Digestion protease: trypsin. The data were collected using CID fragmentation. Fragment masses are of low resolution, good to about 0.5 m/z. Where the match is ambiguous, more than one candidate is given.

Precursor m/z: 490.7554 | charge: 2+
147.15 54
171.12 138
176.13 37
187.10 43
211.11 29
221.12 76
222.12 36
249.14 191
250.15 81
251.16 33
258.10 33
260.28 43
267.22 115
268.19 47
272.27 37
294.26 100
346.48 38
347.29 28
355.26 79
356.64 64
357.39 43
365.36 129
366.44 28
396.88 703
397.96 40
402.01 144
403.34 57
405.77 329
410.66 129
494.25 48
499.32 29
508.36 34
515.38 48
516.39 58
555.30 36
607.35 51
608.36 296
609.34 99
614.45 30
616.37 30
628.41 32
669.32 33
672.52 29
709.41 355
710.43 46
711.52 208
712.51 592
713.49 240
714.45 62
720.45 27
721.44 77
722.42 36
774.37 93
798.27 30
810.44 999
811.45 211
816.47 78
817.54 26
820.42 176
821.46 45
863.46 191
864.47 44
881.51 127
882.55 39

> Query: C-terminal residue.
K, lysine.

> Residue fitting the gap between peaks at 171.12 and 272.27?
Difference 101.15, in line with threonine (T) (residue mass 101.05).

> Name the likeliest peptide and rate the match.
* VATTNEAFK: confident, 99%

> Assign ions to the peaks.
147.15  y(1)
171.12  b(2)
272.27  b(3)
294.26  y(2)
365.36  y(3)
366.44  y(3) iso1
396.88  y(7)-18^2+
405.77  y(7)^2+
494.25  y(4)
608.36  y(5)
609.34  y(5) iso1
616.37  b(6)
669.32  b(7)-18
709.41  y(6)
710.43  y(6) iso1
810.44  y(7)
811.45  y(7) iso1
816.47  b(8)-18
863.46  y(8)-18
881.51  y(8)
882.55  y(8) iso1

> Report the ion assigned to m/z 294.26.
The peak at m/z 294.26 is y(2): the last 2 residues (FK), charge 1+.

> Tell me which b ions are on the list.
b2, b3 and b6.